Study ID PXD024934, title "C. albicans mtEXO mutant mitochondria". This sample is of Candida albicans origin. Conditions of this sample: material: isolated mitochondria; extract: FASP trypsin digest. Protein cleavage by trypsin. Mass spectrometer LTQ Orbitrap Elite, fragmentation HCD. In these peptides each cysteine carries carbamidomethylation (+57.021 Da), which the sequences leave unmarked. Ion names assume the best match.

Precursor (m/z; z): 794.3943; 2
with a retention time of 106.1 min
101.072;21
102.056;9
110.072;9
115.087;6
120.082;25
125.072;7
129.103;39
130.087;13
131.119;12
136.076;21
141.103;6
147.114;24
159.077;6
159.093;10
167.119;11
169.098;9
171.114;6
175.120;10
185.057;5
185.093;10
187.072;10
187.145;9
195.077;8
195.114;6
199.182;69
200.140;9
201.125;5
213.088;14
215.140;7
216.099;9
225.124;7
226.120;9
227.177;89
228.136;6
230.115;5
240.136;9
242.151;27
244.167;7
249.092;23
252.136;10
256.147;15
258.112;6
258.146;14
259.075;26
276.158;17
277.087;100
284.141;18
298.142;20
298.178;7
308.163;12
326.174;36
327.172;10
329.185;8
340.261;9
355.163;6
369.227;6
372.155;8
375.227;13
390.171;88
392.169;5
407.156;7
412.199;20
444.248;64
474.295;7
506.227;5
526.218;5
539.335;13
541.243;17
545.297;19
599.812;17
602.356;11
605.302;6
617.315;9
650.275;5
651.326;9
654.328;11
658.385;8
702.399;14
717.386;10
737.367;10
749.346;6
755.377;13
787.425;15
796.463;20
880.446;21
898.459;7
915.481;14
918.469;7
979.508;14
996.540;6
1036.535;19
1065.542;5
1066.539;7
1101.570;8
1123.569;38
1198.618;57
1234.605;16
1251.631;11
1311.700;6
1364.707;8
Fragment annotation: 147.114: y1+ +K, 276.158: y2+ +E, 444.248: y4+ +PA, 545.297: y5+ +T, 658.385: y6+ +L, 787.425: y7+ +E, 915.481: y8+ +Q, 1101.570: y9+ +W, 1198.618: y10+ +P, 599.812: y10++, 1311.700: y11+ +L, 277.087: b2+ +M[Oxidation]E, 390.171: b3+ +L, 129.103: y1-H2O+, 130.087: y1-NH3+, 258.146: y2-H2O+, 329.185: y3-H2O+, 898.459: y8-NH3+, 213.088: b2-CH4SO+, 259.075: b2-H2O+, 326.174: b3-CH4SO+, 737.367: b6-CH4SO+, 249.092: a2+, 298.142: int. PAE, 412.199: int. PWQ, 541.243: int. PWQE, 654.328: int. PWQEL, 755.377: int. PWQELT, 101.072: immonium Q, 102.056: immonium E, 159.093: immonium W
Putative peptide: M[Oxidation]ELPWQELTPAEK
Reliability: 0.99
Not ruled out: none
PTMs: oxidation on M1
Formula: C71H110N16O23S
Theoretical neutral mass: 1586.7650 Da
Mass error: +5.7 ppm
Intensity explained: 47%
Bonds covered: 10 of 12
Measured neutral mass: 1586.774 Da
Order taken from the database: M1-E2, P10-A11